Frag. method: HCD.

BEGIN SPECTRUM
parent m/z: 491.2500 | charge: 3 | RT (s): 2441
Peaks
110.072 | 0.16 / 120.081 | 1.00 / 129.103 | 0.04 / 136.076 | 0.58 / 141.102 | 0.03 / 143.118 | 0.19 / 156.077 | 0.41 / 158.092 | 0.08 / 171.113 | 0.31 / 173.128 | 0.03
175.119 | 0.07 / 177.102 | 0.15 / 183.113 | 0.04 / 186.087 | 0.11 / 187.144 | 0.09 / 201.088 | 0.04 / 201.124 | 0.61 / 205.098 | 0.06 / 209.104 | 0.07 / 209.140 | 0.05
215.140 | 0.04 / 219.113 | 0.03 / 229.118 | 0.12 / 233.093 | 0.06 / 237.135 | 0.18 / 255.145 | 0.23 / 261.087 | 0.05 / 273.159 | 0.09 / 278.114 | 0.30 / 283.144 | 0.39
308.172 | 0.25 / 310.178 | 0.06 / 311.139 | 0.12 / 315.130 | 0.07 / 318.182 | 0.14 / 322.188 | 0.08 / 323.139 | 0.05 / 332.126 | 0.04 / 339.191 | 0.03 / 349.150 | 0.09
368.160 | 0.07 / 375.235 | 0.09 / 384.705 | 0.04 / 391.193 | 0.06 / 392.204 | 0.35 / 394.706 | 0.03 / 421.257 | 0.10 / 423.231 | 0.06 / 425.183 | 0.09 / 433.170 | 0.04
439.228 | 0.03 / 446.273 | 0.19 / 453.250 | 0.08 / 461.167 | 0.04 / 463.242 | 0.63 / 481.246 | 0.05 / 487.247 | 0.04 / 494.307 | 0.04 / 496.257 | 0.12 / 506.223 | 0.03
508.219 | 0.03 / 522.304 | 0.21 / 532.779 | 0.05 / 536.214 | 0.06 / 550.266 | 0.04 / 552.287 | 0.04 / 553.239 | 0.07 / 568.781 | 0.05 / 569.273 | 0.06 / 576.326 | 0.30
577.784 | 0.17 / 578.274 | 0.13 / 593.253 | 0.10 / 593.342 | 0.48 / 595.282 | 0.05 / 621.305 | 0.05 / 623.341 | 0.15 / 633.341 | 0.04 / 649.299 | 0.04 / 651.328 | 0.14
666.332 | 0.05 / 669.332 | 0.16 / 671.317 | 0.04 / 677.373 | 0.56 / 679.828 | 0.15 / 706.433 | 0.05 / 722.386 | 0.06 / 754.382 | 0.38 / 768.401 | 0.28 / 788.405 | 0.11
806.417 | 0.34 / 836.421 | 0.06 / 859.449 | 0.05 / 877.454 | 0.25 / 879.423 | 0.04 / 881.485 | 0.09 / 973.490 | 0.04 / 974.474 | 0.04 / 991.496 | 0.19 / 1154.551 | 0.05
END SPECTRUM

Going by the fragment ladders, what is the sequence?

The neutral mass of the precursor (m/z 491.2500, 3+) is 1470.728 Da.

y series, read from the C-terminus, beginning at water plus a proton (19.018):
y1 156.077: +137.059 = H
y2 255.145: +99.068 = V
y3 392.204: +137.059 = H
y4 463.242: +71.038 = A
y5 576.326: +113.084 = L/I
y6 677.373: +101.047 = T
y7 806.417: +129.044 = E
y8 877.454: +71.037 = A
y9 991.496: +114.042 = N
y10 1154.551: +163.055 = Y
Subtract the last y ion from the whole peptide (MH+): 317.18 = an unresolved gap

The b-ion series, read from the N-terminus, with a start of 1.007 (one proton):
b2 171.113: +170.106 = possibly A + V, or G + L/I (order not shown)
b3 318.182: +147.069 = F
b4 481.246: +163.064 = Y
b5 595.282: +114.036 = N
b6 666.332: +71.050 = A

Reading, N- to C-terminus: [gap 170.106]FYNAETLAHVH (unresolved stretches are given as masses). Leu and Ile weigh the same, so both are written L.

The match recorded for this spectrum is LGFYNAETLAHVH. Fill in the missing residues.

LG accounts for the 170.106 gap (calc. 170.106).
Calculated mass 1470.726 Da; observed 1470.728 Da.

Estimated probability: 0.99
Annotated peaks:
110.072  H immonium
120.081  F immonium
136.076  Y immonium
143.118  a(2)
156.077  y(1)
158.092  int(NA-28)
171.113  b(2)
177.102  int(GF-28)
186.087  int(NA)
187.144  int(TL-28)
201.088  int(AE)
205.098  int(GF)
209.104  int(AH)
215.140  int(TL)
237.135  y(2)-18
255.145  y(2)
278.114  int(YN)
283.144  int(FY-28)
308.172  int(AHV)
311.139  int(FY)
315.130  int(NAE)
318.182  b(3)
322.188  int(LAH)
339.191  y(6)(2+)
349.150  int(YNA)
368.160  int(GFY)
392.204  y(3)
394.706  y(7)-18(2+)
421.257  int(LAHV)
425.183  int(FYN)
439.228  y(8)(2+)
453.250  a(4)
463.242  y(4)
481.246  b(4)
487.247  y(9)-18(2+)
496.257  y(9)(2+)
568.781  y(10)-18(2+)
569.273  y(10)-17(2+)
576.326  y(5)
577.784  y(10)(2+)
595.282  b(5)
649.299  b(6)-17
666.332  b(6)
671.317  y(12)-17(2+)
677.373  y(6)
679.828  y(12)(2+)
788.405  y(7)-18
806.417  y(7)
859.449  y(8)-18
877.454  y(8)
973.490  y(9)-18
974.474  y(9)-17
991.496  y(9)
1154.551  y(10)